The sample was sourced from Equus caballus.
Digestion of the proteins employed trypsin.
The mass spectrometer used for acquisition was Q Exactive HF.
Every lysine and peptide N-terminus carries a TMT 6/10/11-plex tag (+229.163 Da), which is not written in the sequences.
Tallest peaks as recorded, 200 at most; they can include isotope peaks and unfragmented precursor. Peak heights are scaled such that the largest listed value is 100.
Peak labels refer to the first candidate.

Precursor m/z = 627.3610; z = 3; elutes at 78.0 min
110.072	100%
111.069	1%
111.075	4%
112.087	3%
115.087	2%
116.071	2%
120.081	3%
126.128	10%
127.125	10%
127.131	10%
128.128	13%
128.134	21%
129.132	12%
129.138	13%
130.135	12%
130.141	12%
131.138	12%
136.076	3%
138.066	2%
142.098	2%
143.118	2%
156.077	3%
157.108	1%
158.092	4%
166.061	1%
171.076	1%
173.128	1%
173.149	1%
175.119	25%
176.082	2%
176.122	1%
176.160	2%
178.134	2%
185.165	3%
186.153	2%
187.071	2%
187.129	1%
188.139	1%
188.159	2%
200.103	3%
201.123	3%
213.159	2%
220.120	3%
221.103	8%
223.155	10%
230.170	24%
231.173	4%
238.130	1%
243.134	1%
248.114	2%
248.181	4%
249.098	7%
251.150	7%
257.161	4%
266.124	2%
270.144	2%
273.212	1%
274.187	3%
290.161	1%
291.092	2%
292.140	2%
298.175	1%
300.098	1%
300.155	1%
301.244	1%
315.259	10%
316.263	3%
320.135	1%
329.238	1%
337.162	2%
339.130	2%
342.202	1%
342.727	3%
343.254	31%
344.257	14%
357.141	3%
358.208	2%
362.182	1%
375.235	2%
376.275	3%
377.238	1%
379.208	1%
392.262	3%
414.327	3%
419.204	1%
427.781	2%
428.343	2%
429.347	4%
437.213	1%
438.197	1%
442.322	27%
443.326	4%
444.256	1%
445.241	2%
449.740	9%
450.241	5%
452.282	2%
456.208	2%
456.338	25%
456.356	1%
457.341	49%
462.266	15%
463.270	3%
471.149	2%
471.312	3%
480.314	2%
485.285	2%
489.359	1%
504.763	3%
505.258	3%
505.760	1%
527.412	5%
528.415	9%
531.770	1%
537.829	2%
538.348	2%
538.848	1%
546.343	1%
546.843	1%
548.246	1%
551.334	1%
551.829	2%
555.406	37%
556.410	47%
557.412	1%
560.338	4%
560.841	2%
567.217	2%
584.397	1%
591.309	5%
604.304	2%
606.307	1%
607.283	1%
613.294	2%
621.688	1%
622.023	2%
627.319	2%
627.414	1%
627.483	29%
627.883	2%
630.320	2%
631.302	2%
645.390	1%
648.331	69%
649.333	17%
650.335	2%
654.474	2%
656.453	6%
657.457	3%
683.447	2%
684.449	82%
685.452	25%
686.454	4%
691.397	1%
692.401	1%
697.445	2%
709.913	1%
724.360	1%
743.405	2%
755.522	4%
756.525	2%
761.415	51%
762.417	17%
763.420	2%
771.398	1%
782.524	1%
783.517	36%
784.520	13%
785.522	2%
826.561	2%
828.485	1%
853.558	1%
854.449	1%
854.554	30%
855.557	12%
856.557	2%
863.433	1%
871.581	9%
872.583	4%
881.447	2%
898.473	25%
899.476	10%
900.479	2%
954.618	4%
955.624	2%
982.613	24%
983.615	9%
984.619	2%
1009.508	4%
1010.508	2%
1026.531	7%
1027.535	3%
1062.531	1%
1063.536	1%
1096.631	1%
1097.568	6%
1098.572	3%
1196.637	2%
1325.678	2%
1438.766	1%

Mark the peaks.
- 175.119: y1
- 274.187: y2
- 375.235: y3
- 462.266: y4
- 591.309: y5
- 648.331: y6
- 761.415: y7
- 898.473: y8
- 449.740: y8^2
- 1026.531: y9
- 1097.568: y10
- 1196.637: y11
- 1325.678: y12
- 1438.766: y13
- 343.254: b1
- 442.322: b2
- 555.406: b3
- 684.449: b4
- 783.517: b5
- 854.554: b6
- 982.613: b7
- 560.338: b8^2
- 645.390: b10^2
- 709.913: b11^2
- 157.108: y1-H2O
- 158.092: y1-NH3
- 257.161: y2-NH3
- 358.208: y3-NH3
- 444.256: y4-H2O
- 445.241: y4-NH3
- 630.320: y6-H2O
- 631.302: y6-NH3
- 743.405: y7-H2O
- 881.447: y8-NH3
- 1009.508: y9-NH3
- 504.763: y9-H2O^2
- 505.258: y9-NH3^2
- 551.334: b8-H2O^2
- 551.829: b8-NH3^2
- 315.259: a1
- 414.327: a2
- 527.412: a3
- 656.453: a4
- 755.522: a5
- 826.561: a6
- 954.618: a7
- 621.688: precursor-NH3^3
- 173.128: TV-CO internal
- 185.165: VL-CO internal
- 187.071: GE internal
- 200.103: AQ internal
- 201.123: TV internal
- 213.159: VL internal
- 223.155: HL-CO internal
- 238.130: QH-CO internal
- 243.134: LE internal
- 251.150: HL internal
- 266.124: QH internal
- 300.155: EVA internal
- 337.162: AQH internal
- 342.202: VLE internal
- 379.208: QHL internal
- 437.213: HLGE internal
- 110.072: Imm-H
- 112.087: Imm-R-NH3
- 230.170: intact tag
- 126.128: tag reporter
- 127.125: tag reporter
- 127.131: tag reporter
- 128.128: tag reporter
- 128.134: tag reporter
- 129.132: tag reporter
- 129.138: tag reporter
- 130.135: tag reporter
- 130.141: tag reporter
- 131.138: tag reporter
- 111.075: Imm-H 13C
- 176.122: y1 13C
- 231.173: intact tag 13C
- 316.263: a1 13C
- 344.257: b1 13C
- 443.326: b2 13C
- 450.241: y8^2 13C
- 463.270: y4 13C
- 505.760: y9-NH3^2 13C
- 560.841: b8^2 13C
- 622.023: precursor-NH3^3 13C
- 649.333: y6 13C
- 650.335: y6 13C2
- 657.457: a4 13C
- 685.452: b4 13C
- 686.454: b4 13C2
- 756.525: a5 13C
- 762.417: y7 13C
- 763.420: y7 13C2
- 784.520: b5 13C
- 785.522: b5 13C2
- 855.557: b6 13C
- 856.557: b6 13C2
- 899.476: y8 13C
- 900.479: y8 13C2
- 955.624: a7 13C
- 983.615: b7 13C
- 984.619: b7 13C2
- 1010.508: y9-NH3 13C
- 1027.535: y9 13C
- 1098.572: y10 13C

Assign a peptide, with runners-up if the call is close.
LVLEVAQHLGESTVR
Reliability: 0.99

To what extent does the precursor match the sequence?
The theoretical m/z is 627.3649, which gives an error of -6.3 ppm.

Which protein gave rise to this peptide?
H(+)-transporting two-sector ATPase (ATP5F1B, A0A9L0TKA3), residues 150 to 164 (shared; other genes: 1).

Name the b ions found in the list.
b1, b2, b3, b4, b5, b6, b7, b8, b10 and b11.

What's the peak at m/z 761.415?
The peak at m/z 761.415 is assigned to y7, which represents the last 7 residues (LGESTVR), charge 1+.